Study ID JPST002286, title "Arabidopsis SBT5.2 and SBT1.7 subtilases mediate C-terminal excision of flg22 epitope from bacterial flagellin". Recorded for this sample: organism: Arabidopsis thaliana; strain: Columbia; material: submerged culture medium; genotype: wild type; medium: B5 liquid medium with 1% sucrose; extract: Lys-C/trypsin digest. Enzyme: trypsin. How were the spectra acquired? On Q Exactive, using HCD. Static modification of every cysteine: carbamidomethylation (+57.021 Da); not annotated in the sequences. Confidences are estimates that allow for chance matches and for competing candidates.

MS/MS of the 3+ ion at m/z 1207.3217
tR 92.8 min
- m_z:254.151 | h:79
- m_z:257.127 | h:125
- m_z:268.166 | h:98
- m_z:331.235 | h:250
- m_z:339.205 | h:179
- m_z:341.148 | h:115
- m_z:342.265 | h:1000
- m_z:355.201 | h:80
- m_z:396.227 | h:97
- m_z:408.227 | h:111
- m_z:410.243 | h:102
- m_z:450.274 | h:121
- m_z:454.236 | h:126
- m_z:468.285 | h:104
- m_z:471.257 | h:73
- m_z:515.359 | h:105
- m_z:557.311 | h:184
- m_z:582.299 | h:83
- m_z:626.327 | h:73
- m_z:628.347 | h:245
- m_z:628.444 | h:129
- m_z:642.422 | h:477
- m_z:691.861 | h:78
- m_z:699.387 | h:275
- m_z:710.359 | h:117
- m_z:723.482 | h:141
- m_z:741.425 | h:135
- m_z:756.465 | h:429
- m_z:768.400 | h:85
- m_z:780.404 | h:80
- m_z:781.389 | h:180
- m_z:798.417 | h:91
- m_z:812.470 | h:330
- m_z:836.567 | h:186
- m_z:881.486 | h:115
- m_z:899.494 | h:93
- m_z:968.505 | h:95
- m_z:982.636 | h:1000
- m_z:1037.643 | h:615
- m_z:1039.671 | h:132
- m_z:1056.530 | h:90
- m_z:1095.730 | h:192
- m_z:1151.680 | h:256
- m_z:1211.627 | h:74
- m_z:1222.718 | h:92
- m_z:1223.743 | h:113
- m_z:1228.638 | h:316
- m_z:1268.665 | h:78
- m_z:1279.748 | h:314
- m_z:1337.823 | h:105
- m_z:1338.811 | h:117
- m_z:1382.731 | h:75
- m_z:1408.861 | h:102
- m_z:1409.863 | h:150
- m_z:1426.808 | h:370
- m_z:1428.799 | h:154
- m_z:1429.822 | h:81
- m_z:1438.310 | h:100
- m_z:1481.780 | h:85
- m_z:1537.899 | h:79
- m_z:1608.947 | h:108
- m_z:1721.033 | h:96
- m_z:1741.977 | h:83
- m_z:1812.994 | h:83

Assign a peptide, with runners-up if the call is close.
APAVAFAALSSQNPGVITIANTVFGANPAINPTILAK, probability 0.90

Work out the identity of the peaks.
- 1037.643: y_10
- 642.422: y_6
- 756.465: y_7
- 1426.808: y_14
- 812.470: b_9
- 1228.638: b_13
- 1279.748: y_13
- 699.387: b_8
- 1151.680: y_11
- 331.235: y_3
- 628.347: b_7
- 557.311: b_6
- 339.205: b_4
- 881.486: b_10-H2O
- 468.285: int(PGVIT)
- 410.243: b_5
- 268.166: int(PAV)
- 396.227: int(NPAI)
- 899.494: b_10
- 1222.718: y_12
- 1481.780: b_16
- 254.151: int(PGV)
- 1382.731: b_15
- 1211.627: b_13-NH3

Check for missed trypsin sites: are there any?
The peptide contains none.

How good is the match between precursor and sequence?
Calculated m/z 1207.3331 implies an error of -9.4 ppm.

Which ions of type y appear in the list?
y3, y6, y7, y10, y11, y12, y13 and y14.